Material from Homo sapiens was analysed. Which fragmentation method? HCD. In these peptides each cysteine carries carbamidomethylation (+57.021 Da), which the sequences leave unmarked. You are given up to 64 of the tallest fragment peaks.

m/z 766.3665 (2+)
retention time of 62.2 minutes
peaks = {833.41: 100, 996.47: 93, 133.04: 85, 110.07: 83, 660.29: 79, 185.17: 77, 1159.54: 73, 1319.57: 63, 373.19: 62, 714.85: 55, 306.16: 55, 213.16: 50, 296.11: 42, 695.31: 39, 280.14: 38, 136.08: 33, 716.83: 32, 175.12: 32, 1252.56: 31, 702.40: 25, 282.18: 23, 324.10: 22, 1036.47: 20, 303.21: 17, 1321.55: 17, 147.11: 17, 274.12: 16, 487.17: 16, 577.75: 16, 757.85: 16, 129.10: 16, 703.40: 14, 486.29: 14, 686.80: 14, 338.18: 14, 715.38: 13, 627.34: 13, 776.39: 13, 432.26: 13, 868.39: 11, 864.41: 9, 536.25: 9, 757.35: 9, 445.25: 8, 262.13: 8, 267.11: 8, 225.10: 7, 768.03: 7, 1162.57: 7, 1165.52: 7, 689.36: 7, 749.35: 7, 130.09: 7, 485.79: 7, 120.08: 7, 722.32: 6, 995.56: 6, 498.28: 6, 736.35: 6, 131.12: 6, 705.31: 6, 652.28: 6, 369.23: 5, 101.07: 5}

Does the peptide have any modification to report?
Negative.

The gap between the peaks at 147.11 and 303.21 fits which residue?
The residue matching the gap of 156.10 is arginine (R), residue mass 156.10.

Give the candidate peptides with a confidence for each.
VLCYYGSQEERK
Reliability: high
Not ruled out: -

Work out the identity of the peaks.
101.07	imm(Q)
129.10	y1-H2O
130.09	y1-NH3
133.04	imm(C(cam))
136.08	imm(Y)
147.11	y1
185.17	a2
213.16	b2
274.12	internal LC
296.11	internal CY-CO
303.21	y2
324.10	internal CY
373.19	b3
432.26	y3
487.17	internal CYY
536.25	b4
660.29	y10²⁺
689.36	y5
716.83	y11²⁺
757.85	precursor-NH3²⁺
776.39	y6
833.41	y7
996.47	y8
1159.54	y9
1319.57	y10

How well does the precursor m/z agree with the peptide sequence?
Computed m/z 766.3641, giving +3.1 ppm error.